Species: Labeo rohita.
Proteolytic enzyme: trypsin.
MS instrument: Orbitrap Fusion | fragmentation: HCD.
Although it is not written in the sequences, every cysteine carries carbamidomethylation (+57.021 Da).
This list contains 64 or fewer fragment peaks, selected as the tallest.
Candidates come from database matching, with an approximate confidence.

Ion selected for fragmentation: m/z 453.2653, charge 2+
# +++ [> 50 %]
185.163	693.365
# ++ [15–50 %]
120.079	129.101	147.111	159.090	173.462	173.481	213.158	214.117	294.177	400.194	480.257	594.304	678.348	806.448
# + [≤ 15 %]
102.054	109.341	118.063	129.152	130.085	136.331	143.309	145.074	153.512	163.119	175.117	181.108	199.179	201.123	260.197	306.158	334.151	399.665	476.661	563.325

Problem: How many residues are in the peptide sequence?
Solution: Its length is 7 residues.

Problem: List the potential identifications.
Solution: VIVNWFK (prob. 99%)

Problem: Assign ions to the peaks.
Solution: 120.079 (imm(F)); 129.101 (y(1)-H2O); 130.085 (y(1)-NH3); 147.111 (y(1)); 159.090 (imm(W)); 185.163 (a(2)); 213.158 (b(2)); 214.117 (int. VN); 294.177 (y(2)); 306.158 (int. WF-CO); 334.151 (int. WF); 400.194 (int. VNW); 480.257 (y(3)); 594.304 (y(4)); 693.365 (y(5)); 806.448 (y(6))

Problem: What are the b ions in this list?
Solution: b2.

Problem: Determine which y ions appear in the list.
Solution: y1, y2, y3, y4, y5 and y6.